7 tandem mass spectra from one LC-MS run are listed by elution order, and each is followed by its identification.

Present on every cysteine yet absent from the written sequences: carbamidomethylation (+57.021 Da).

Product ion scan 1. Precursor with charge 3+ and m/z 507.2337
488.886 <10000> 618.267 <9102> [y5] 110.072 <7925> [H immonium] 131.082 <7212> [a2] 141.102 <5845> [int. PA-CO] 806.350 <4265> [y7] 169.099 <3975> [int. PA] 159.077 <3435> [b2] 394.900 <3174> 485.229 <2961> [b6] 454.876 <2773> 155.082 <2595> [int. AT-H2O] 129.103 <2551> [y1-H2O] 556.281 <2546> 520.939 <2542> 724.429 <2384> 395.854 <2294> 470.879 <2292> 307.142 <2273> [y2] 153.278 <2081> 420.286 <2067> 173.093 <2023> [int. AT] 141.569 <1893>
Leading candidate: GTPASATGASTSSHCK (90%)
Modifications: only the fixed ones
Mass error: +3.9 ppm
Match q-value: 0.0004
Taxon: Mus musculus
Precursor neutral mass: 1518.679 Da

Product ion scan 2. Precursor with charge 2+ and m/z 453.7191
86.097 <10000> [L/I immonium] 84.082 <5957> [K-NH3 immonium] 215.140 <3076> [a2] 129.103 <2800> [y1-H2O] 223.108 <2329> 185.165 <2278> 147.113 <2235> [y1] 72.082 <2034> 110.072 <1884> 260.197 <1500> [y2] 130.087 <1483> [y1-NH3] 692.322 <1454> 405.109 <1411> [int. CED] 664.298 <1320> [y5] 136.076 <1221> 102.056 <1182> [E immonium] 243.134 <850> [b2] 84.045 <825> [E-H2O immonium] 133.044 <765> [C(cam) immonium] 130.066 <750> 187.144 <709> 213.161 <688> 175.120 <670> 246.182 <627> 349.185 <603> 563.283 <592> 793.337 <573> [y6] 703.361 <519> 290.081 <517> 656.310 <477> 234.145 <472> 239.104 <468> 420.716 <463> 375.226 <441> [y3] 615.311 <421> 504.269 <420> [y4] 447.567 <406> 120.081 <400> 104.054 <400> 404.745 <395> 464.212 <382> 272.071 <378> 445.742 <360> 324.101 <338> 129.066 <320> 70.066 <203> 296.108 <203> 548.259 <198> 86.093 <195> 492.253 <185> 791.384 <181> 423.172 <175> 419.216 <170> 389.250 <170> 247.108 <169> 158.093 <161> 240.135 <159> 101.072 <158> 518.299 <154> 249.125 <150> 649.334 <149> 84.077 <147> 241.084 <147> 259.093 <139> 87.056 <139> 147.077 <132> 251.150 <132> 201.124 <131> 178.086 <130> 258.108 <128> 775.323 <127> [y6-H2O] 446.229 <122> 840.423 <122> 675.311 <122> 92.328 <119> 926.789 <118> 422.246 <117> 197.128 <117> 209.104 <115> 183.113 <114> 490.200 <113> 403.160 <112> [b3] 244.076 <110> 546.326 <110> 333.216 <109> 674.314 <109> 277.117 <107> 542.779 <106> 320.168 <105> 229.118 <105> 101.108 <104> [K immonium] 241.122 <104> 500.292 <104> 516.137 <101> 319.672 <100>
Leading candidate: LECEDIK (99%)
Modifications: only the fixed ones
Mass error: +7.9 ppm
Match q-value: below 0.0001
Taxon: Mus musculus
Precursor neutral mass: 905.424 Da

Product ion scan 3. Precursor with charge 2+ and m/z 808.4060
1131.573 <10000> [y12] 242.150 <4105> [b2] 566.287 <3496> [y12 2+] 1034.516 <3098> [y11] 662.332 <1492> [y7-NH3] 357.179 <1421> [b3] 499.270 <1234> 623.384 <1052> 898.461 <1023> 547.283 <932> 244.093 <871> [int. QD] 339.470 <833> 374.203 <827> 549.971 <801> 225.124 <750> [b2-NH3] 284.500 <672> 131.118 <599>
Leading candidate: IQDQPPGNSSGTSLSK (90%)
Modifications: none
Mass error: +7.7 ppm
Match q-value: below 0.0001
Taxon: Mus musculus
Precursor neutral mass: 1614.797 Da

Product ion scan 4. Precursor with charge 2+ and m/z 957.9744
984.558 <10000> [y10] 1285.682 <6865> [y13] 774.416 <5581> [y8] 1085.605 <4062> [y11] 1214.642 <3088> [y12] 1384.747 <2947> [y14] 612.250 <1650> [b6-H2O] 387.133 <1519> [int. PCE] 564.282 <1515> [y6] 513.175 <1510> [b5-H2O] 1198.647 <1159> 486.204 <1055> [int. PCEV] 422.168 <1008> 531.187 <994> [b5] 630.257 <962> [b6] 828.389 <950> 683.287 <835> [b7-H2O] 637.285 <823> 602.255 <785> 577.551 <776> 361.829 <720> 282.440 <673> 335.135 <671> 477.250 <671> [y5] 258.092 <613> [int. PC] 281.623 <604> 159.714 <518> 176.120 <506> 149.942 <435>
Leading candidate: SGPCEVAETPLPLSMAGAK (90%)
Modifications: only the fixed ones
Mass error: +6.0 ppm
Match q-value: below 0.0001
Taxon: Mus musculus
Precursor neutral mass: 1913.934 Da

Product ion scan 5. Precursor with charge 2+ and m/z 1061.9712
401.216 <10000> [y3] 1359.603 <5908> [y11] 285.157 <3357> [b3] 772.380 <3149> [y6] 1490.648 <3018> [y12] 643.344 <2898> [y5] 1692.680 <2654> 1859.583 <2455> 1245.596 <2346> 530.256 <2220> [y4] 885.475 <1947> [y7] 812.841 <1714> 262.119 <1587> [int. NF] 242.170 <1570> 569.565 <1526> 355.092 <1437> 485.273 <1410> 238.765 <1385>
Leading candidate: VANFSNMDEDDIELEPER (90%)
Modifications: none
Mass error: +5.5 ppm
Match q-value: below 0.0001
Taxon: Mus musculus
Precursor neutral mass: 2121.928 Da

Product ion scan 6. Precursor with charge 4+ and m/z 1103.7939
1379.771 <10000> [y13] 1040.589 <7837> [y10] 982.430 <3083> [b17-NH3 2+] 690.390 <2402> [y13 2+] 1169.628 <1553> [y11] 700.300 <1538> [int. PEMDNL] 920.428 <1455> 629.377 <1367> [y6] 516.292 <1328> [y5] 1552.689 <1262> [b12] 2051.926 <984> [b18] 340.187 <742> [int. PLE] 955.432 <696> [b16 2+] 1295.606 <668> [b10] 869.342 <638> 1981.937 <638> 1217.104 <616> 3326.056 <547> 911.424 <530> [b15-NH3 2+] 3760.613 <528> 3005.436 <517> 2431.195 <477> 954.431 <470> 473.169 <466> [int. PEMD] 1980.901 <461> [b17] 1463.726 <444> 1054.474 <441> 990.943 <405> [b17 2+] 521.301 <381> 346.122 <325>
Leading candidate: SYVFYLHQQEQETQGAAAPANPEMDNLPLEPNSILGQVGR (90%)
Modifications: none
Mass error: +6.5 ppm
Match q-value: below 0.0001
Taxon: Mus musculus
Precursor neutral mass: 4411.146 Da

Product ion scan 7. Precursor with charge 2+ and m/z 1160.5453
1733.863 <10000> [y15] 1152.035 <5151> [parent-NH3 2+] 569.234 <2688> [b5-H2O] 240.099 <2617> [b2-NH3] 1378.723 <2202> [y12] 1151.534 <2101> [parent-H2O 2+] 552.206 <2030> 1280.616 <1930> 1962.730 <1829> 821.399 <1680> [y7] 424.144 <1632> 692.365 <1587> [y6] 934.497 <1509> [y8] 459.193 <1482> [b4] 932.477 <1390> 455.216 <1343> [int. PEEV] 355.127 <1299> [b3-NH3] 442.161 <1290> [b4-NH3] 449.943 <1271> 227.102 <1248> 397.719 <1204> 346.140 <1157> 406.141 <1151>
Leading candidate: QQDSQPEEVMDVLEMVESVK (90%)
Modifications: none
Mass error: +6.5 ppm
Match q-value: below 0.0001
Taxon: Mus musculus
Precursor neutral mass: 2319.076 Da

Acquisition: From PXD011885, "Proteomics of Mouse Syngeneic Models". Species sampled: Mus musculus. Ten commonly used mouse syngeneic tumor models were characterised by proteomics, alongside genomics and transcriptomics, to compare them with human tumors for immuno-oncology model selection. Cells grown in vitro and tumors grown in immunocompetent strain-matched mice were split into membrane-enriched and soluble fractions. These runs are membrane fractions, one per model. Lysis in 100 mM sodium carbonate; 20,000 g pellet as membrane fraction solubilised in RIPA; FASP digestion with trypsin/LysC; nano-LC C18 EASY-Spray column on Q Exactive, label-free (LFQ). Sample conditions: strain: EL4; tumor type: T cell lymphoma; extract: membrane-enriched fraction. Proteins were subjected to digestion with trypsin. Instrument = Q Exactive; fragmentation = HCD.